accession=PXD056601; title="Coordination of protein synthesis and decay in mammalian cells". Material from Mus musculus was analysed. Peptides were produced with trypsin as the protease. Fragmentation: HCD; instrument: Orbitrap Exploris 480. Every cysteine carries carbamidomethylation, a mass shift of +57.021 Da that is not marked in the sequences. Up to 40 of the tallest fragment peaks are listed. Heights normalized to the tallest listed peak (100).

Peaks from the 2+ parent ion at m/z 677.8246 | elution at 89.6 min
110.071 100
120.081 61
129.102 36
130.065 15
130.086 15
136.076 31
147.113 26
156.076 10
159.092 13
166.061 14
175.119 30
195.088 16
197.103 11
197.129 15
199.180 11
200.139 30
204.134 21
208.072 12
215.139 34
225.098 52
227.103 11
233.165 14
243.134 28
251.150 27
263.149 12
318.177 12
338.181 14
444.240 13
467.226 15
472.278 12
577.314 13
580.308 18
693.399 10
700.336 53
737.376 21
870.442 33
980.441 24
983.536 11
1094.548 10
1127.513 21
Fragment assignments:
mz,ion
175.12,y1 +R
338.18,y2 +Y
980.44,y8
1127.51,y9 +F
200.14,a2
120.08,imm F
136.08,imm Y
Proposed sequence: NLFNEGNDIYR 90%
Modified residues: none
Elemental formula: C59H87N17O20
Calculated mass: 1353.6313 Da
Share of listed intensity explained: 23%
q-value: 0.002
Measured neutral mass: 1353.635 Da